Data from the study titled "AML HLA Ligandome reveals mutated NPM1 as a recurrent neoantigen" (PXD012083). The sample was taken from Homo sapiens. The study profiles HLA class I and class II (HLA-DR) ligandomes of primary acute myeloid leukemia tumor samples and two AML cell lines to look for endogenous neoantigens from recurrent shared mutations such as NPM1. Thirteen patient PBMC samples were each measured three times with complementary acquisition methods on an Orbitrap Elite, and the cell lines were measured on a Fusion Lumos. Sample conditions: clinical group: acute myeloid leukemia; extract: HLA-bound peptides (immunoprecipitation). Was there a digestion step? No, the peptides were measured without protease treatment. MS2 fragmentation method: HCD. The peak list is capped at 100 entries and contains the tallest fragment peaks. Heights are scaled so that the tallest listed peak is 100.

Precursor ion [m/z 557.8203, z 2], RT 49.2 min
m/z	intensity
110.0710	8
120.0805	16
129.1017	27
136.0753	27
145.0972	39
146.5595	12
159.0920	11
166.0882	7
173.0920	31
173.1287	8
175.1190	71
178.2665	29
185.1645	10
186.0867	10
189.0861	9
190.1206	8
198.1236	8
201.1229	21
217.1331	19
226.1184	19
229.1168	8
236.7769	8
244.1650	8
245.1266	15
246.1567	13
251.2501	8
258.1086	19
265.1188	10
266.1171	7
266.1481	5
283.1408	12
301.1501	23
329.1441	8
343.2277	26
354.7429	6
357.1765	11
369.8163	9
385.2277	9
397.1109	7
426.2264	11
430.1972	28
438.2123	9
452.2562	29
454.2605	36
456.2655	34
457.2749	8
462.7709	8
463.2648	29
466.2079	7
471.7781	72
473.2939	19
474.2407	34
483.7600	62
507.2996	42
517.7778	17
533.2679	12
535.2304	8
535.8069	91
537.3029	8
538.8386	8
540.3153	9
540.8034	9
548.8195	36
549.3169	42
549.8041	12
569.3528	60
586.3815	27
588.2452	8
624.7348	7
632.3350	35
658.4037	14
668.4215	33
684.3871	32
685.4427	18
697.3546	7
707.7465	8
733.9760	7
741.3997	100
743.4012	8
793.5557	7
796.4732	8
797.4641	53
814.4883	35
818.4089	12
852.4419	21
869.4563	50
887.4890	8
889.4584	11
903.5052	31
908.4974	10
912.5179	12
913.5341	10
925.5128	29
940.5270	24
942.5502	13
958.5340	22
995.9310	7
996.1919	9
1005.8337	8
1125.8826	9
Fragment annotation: {"a2": 145.0972, "b2": 173.0920, "y1": 175.1190, "int EV-CO": 201.1229, "int EV": 229.1168, "y2": 246.1567, "int QE": 258.1086, "b3-H2O": 283.1408, "b3": 301.1501, "int AQE": 329.1441, "y6²⁺": 343.2277, "int QEV": 357.1765, "y3-NH3": 385.2277, "b4": 430.1972, "y4-NH3": 456.2655, "y8-H2O²⁺": 462.7709, "y8-NH3²⁺": 463.2648, "y8²⁺": 471.7781, "y4": 473.2939, "y9²⁺": 507.2996, "precursor-H2O²⁺": 548.8195, "precursor-NH3²⁺": 549.3169, "y5-NH3": 569.3528, "y5": 586.3815, "y6-NH3": 668.4215, "y6": 685.4427, "y7-H2O": 796.4732, "y7-NH3": 797.4641, "y7": 814.4883, "y8-NH3": 925.5128, "b9": 940.5270, "y8": 942.5502}
Peptide matches:
1. TAQEVLARAR (confidence 0.99)
Modified residues: none
Elemental formula: C46H83N17O15
Precursor mass error: +0.5 ppm
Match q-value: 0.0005
Neutral mass: 1113.626 Da
Residues whose order the peaks leave open: A7-R8